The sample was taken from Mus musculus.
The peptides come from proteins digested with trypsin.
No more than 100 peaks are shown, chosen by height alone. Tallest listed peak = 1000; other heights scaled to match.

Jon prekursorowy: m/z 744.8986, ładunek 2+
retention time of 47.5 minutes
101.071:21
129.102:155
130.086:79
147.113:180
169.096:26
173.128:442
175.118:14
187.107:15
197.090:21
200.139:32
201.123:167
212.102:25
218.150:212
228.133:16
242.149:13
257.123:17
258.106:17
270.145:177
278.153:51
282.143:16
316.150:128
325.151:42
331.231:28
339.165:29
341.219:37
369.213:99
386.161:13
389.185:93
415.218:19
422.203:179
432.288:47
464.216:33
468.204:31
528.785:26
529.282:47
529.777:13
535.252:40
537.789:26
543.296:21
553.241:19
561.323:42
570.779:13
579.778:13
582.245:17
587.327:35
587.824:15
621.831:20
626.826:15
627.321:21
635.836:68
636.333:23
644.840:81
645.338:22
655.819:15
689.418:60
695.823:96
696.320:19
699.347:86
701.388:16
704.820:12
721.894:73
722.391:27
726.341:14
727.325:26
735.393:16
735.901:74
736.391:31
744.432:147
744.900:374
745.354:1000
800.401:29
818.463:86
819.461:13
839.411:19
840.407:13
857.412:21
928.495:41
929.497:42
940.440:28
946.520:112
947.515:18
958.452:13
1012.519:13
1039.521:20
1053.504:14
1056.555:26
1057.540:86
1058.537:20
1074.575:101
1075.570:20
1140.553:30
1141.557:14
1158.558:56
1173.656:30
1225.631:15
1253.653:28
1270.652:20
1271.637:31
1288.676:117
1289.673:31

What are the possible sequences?
SIS[+27.9949]VQQEKETIAK, high

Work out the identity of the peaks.
101.071 is immonium Q | 129.102 is y(1)-H2O | 130.086 is y(1)-NH3 | 147.113 is y(1) | 173.128 is a(2) | 200.139 is y(2)-H2O | 201.123 is b(2) | 218.150 is y(2) | 228.133 is int(VQ) | 257.123 is int(QQ) | 258.106 is int(QE) | 316.150 is b(3) | 331.231 is y(3) | 415.218 is b(4) | 432.288 is y(4) | 528.785 is y(9)-H2O²⁺ | 529.282 is y(9)-NH3²⁺ | 537.789 is y(9)²⁺ | 561.323 is y(5) | 570.779 is b(10)-H2O²⁺ | 579.778 is b(10)²⁺ | 587.327 is y(10)²⁺ | 587.824 is y(10)²⁺+i | 627.321 is b(11)-H2O²⁺ | 635.836 is y(11)-H2O²⁺ | 636.333 is y(11)-H2O²⁺+i | 644.840 is y(11)²⁺ | 645.338 is y(11)²⁺+i | 689.418 is y(6) | 701.388 is y(12)²⁺ | 735.901 is precursor-H2O²⁺ | 736.391 is precursor-NH3²⁺ | 744.900 is precursor²⁺ | 818.463 is y(7) | 819.461 is y(7)+i | 928.495 is y(8)-H2O | 929.497 is y(8)-NH3 | 946.520 is y(8) | 1056.555 is y(9)-H2O | 1057.540 is y(9)-NH3 | 1058.537 is y(9)-NH3+i | 1074.575 is y(9) | 1075.570 is y(9)+i | 1140.553 is b(10)-H2O | 1141.557 is b(10)-H2O+i | 1158.558 is b(10) | 1173.656 is y(10) | 1253.653 is b(11)-H2O | 1270.652 is y(11)-H2O | 1271.637 is b(11) | 1288.676 is y(11) | 1289.673 is y(11)+i

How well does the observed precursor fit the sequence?
The computed m/z is 744.8988; the error is therefore -0.3 ppm.

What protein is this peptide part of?
ATP synthase peripheral stalk subunit b, mitochondrial (Atp5pb, Q9CQQ7), residues 226 to 238.

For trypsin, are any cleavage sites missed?
1: after K8.